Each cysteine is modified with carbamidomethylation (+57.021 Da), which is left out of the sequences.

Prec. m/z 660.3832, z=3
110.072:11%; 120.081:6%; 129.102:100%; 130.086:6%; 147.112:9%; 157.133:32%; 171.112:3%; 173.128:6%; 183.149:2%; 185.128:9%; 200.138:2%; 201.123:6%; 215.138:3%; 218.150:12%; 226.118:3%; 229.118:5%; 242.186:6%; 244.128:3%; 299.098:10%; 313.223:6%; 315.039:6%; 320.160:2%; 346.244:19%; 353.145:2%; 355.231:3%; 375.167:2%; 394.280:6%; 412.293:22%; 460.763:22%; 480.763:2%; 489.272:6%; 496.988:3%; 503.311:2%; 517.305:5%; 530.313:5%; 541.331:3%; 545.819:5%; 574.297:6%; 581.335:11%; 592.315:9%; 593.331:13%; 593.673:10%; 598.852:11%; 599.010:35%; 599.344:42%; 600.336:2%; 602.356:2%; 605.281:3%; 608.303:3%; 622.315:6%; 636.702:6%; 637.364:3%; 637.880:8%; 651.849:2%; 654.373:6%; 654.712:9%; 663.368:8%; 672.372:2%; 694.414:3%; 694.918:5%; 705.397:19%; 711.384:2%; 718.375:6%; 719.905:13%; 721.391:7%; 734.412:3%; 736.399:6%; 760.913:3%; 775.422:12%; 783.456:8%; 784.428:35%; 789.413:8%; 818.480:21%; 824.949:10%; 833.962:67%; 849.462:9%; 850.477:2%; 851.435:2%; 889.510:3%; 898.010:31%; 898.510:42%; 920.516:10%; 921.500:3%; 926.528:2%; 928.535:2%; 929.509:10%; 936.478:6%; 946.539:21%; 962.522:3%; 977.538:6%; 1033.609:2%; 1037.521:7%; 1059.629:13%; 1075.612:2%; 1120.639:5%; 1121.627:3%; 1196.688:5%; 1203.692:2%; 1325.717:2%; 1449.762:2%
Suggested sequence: ALKVEIEHLQLLMDKAK, 99%
Elemental formula: C89H155N23O25S
Calculated monoisotopic mass: 1978.1285 Da
Mass error: -0.4 ppm
Cleavages seen: 15 of 16
Protein: Kinesin-like protein KIF6 (KIF6, Q6ZMV9)
Taxon: Homo sapiens
Measured neutral mass: 1978.128 Da
Order not shown by the fragments: M13-D14
Matched peaks:
| m/z | ion |
|---|---|
| 147.112 | y(1) +K |
| 218.150 | y(2) +A |
| 346.244 | y(3) +K |
| 592.315 | y(5) +MD |
| 705.397 | y(6) +L |
| 818.480 | y(7) +L |
| 946.539 | y(8) +Q |
| 1059.629 | y(9) +L |
| 530.313 | y(9)^2 |
| 1196.688 | y(10) +H |
| 598.852 | y(10)^2 |
| 1325.717 | y(11) +E |
| 663.368 | y(11)^2 |
| 719.905 | y(12)^2 +I |
| 784.428 | y(13)^2 +E |
| 833.962 | y(14)^2 +V |
| 898.010 | y(15)^2 +K |
| 599.010 | y(15)^3 |
| 636.702 | y(16)^3 +L |
| 185.128 | b(2) +AL |
| 313.223 | b(3) +K |
| 412.293 | b(4) +V |
| 541.331 | b(5) +E |
| 783.456 | b(7) +IE |
| 920.516 | b(8) +H |
| 460.763 | b(8)^2 |
| 1033.609 | b(9) +L |
| 517.305 | b(9)^2 |
| 581.335 | b(10)^2 +Q |
| 637.880 | b(11)^2 +L |
| 694.414 | b(12)^2 +L |
| 129.102 | y(1)-H2O |
| 130.086 | y(1)-NH3 |
| 200.138 | y(2)-H2O |
| 201.123 | y(2)-NH3 |
| 574.297 | y(5)-H2O |
| 928.535 | y(8)-H2O |
| 929.509 | y(8)-NH3 |
| 711.384 | y(12)-NH3^2 |
| 775.422 | y(13)-H2O^2 |
| 824.949 | y(14)-H2O^2 |
| 889.510 | y(15)-NH3^2 |
| 394.280 | b(4)-H2O |
| 157.133 | a(2) |
| 654.373 | parent-H2O^3 |
| 654.712 | parent-NH3^3 |
| 229.118 | int. VE |
| 242.186 | int. LK |
| 244.128 | int. DK |
| 355.231 | int. LQL |
| 375.167 | int. MDK |
| 110.072 | immonium H |
| 599.344 | y(15)^3+i |
| 898.510 | y(15)^2+i |

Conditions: Sample: Homo sapiens. The proteins underwent trypsin digestion. Fragment ions were generated by HCD.